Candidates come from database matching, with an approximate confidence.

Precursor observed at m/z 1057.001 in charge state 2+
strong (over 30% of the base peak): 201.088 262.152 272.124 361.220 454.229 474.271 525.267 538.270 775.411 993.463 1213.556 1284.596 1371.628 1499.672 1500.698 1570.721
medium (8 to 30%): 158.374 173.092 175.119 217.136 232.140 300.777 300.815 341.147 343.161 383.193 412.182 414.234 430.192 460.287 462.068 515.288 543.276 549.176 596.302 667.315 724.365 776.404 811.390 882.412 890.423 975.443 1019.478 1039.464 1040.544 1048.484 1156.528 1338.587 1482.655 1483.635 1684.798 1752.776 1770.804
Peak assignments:
| m/z | ion |
|---|---|
| 175.119 | y1 +R |
| 262.152 | y2 +S |
| 361.220 | y3 +V |
| 460.287 | y4 +V |
| 775.411 | y6 +WE |
| 1019.478 | y8 +ED |
| 1156.528 | y9 +H |
| 1213.556 | y10 +G |
| 1284.596 | y11 +A |
| 1371.628 | y12 +S |
| 1499.672 | y13 +Q |
| 1570.721 | y14 +A |
| 201.088 | b2 +AE |
| 272.124 | b3 +A |
| 343.161 | b4 +A |
| 430.192 | b5 +S |
| 543.276 | b6 +L |
| 1338.587 | b14 |
| 1752.776 | b17 +WEV |
| 1482.655 | y13-NH3 |
| 412.182 | b5-H2O |
| 525.267 | b6-H2O |
| 596.302 | b7-H2O |
| 724.365 | b8-H2O |
| 811.390 | b9-H2O |
| 173.092 | a2 |
| 1048.484 | parent-NH3++ |
Best candidate: AEAASLAQSAGHEDWEVVSR
Certainty: 99%
Formula: C89H137N27O33
Calculated monoisotopic mass: 2111.9872 Da
Share of listed intensity explained: 60%
Cleavages seen: 16 of 19
Observed mass: 2111.987 Da
Stretches of unproven order: A1-E2, E13-D14, W15-E16

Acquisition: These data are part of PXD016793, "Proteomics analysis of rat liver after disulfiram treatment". The sample derives from Rattus norvegicus. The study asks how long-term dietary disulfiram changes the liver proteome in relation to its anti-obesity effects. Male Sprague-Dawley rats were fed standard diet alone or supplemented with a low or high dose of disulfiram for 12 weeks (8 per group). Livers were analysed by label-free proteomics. The sample: strain: Sprague-Dawley; material: liver; treatment: disulfiram; dose: 100 mg/kg body weight; medium: standard diet; time: 12 weeks. Protease for the digest: trypsin. Instrument used: Q Exactive. Fragmentation used: HCD.